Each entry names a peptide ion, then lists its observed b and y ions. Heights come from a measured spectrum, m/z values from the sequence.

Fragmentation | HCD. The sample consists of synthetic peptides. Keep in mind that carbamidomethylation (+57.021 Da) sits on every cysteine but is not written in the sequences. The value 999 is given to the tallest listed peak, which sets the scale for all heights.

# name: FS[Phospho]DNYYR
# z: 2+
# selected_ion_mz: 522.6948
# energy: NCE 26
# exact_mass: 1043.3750
175.119 = 350 <y1>
315.074 = 230 <b2>
338.182 = 589 <y2>
501.246 = 509 <y3>
544.144 = 30 <b4>
615.289 = 999 <y4>
730.315 = 759 <y5>
897.314 = 659 <y6>
END

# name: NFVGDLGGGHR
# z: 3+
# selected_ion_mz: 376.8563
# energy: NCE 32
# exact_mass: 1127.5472
156.593 = 30 <y2++>
175.119 = 190 <y1>
185.103 = 40 <y3++>
213.614 = 90 <y4++>
242.125 = 120 <y5++>
262.119 = 90 <b2>
298.667 = 160 <y6++>
312.178 = 50 <y2>
356.180 = 30 <y7++>
361.187 = 40 <b3>
369.199 = 80 <y3>
384.691 = 90 <y8++>
426.221 = 280 <y4>
434.225 = 20 <y9++>
483.242 = 999 <y5>
596.326 = 210 <y6>
711.353 = 80 <y7>
768.375 = 190 <y8>
END

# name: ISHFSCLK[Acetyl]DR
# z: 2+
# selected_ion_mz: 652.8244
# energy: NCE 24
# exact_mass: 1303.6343
175.119 = 120 <y1>
201.123 = 20 <b2>
290.146 = 20 <y2>
338.182 = 330 <b3>
460.251 = 60 <y3>
485.251 = 150 <b4>
552.766 = 999 <y8++>
572.283 = 50 <b5>
573.336 = 50 <y4>
596.282 = 430 <y9++>
732.313 = 20 <b6>
733.366 = 110 <y5>
820.398 = 539 <y6>
845.397 = 20 <b7>
967.467 = 539 <y7>
1104.526 = 60 <y8>
1130.530 = 30 <b9>
END

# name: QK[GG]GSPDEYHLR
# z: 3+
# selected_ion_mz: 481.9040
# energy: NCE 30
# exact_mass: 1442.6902
175.119 = 190 <y1>
213.135 = 290 <y3++>
288.203 = 300 <y2>
294.666 = 310 <y4++>
359.188 = 130 <y5++>
371.204 = 30 <b2>
416.701 = 40 <y6++>
425.262 = 639 <y3>
428.225 = 10 <b3>
465.227 = 999 <y7++>
508.743 = 110 <y8++>
515.257 = 30 <b4>
537.254 = 230 <y9++>
588.325 = 480 <y4>
635.297 = 20 <b10++>
658.323 = 20 <y10++>
717.368 = 250 <y5>
727.337 = 30 <b6>
832.395 = 230 <y6>
856.380 = 30 <b7>
929.448 = 170 <y7>
1016.480 = 10 <y8>
1073.501 = 30 <y9>
END

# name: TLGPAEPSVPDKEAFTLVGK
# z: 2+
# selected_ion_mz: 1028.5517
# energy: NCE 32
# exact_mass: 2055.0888
147.113 = 90 <y1>
204.134 = 440 <y2>
215.139 = 130 <b2>
272.160 = 100 <b3>
303.203 = 360 <y3>
369.213 = 20 <b4>
416.287 = 150 <y4>
440.250 = 160 <b5>
517.334 = 140 <y5>
569.293 = 370 <b6>
602.832 = 50 <y11++>
652.366 = 30 <y12++>
664.403 = 90 <y6>
666.346 = 30 <b7>
695.882 = 20 <y13++>
744.409 = 519 <y14++>
753.378 = 90 <b8>
808.930 = 30 <y15++>
852.446 = 150 <b9>
864.483 = 80 <y8>
892.975 = 210 <y17++>
921.486 = 390 <y18++>
978.028 = 30 <y19++>
992.578 = 170 <y9>
1204.657 = 869 <y11>
1303.726 = 60 <y12>
1321.663 = 20 <b13>
1390.758 = 70 <y13>
1392.701 = 40 <b14>
1487.810 = 999 <y14>
1539.769 = 30 <b15>
1616.853 = 50 <y15>
1640.817 = 20 <b16>
1687.890 = 30 <y16>
END

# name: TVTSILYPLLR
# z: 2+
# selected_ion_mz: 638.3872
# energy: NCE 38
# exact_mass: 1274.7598
175.119 = 250 <y1>
201.123 = 709 <b2>
288.203 = 30 <y2>
302.171 = 200 <b3>
389.203 = 30 <b4>
401.287 = 20 <y3>
498.340 = 569 <y4>
502.287 = 10 <b5>
661.403 = 739 <y5>
774.487 = 999 <y6>
887.571 = 250 <y7>
974.603 = 370 <y8>
1075.651 = 729 <y9>
END

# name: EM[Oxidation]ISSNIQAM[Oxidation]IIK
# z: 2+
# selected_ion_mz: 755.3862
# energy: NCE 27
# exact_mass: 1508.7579
147.113 = 200 <y1>
260.197 = 180 <y2>
277.085 = 769 <b2>
373.281 = 140 <y3>
390.169 = 250 <b3>
477.201 = 80 <b4>
520.316 = 150 <y4>
560.805 = 20 <y10++>
591.353 = 370 <y5>
617.347 = 90 <y11++>
690.865 = 50 <y12++>
719.412 = 689 <y6>
791.360 = 50 <b7>
832.496 = 350 <y7>
946.539 = 400 <y8>
1033.571 = 619 <y9>
1120.603 = 999 <y10>
1137.491 = 20 <b10>
1233.687 = 529 <y11>
1250.576 = 20 <b11>
END

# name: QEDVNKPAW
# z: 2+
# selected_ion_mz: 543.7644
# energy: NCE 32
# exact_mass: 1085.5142
205.097 = 579 <y1>
258.108 = 120 <b2>
276.134 = 250 <y2>
357.700 = 10 <y6++>
373.135 = 70 <b3>
373.187 = 999 <y3>
441.719 = 90 <b8++>
501.282 = 250 <y4>
615.325 = 559 <y5>
714.393 = 130 <y6>
829.420 = 270 <y7>
958.463 = 60 <y8>
END

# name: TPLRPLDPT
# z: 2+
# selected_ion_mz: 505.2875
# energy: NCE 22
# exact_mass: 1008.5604
120.066 = 290 <y1>
199.108 = 64 <b2>
217.118 = 870 <y2>
332.145 = 97 <y3>
397.232 = 129 <b7++>
445.758 = 161 <b8++>
454.764 = 226 <y8++>
468.293 = 129 <b4>
542.282 = 97 <y5>
678.430 = 97 <b6>
698.383 = 97 <y6>
793.457 = 999 <b7>
811.467 = 161 <y7>
908.520 = 64 <y8>
END

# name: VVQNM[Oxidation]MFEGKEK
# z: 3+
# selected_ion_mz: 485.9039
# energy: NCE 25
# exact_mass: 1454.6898
147.113 = 70 <y1>
199.144 = 270 <b2>
276.155 = 30 <y2>
327.203 = 40 <b3>
369.195 = 10 <y6++>
441.246 = 20 <b4>
461.272 = 80 <y4>
508.233 = 50 <y8++>
565.254 = 230 <y9++>
588.281 = 60 <b5>
590.314 = 40 <y5>
629.284 = 999 <y10++>
678.818 = 509 <y11++>
737.383 = 70 <y6>
1015.459 = 30 <y8>
1129.502 = 30 <y9>
END

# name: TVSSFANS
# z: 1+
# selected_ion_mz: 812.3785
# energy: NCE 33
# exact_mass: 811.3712
201.123 = 999 <b2>
220.093 = 400 <y2>
288.155 = 220 <b3>
291.130 = 200 <y3>
438.198 = 80 <y4>
522.256 = 50 <b5>
593.293 = 90 <b6>
END

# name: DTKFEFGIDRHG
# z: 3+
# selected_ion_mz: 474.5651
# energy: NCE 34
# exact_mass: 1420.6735
173.092 = 20 <b3++>
185.103 = 80 <y3++>
213.098 = 170 <y2>
217.082 = 70 <b2>
299.159 = 80 <y5++>
327.670 = 210 <y6++>
345.177 = 60 <b3>
369.199 = 350 <y3>
401.204 = 290 <y7++>
465.725 = 90 <y8++>
484.226 = 849 <y4>
492.245 = 130 <b4>
539.259 = 270 <y9++>
597.310 = 330 <y5>
603.307 = 200 <y10++>
621.288 = 230 <b5>
654.332 = 999 <y6>
801.400 = 430 <y7>
825.378 = 50 <b7>
930.443 = 140 <y8>
1077.511 = 100 <y9>
END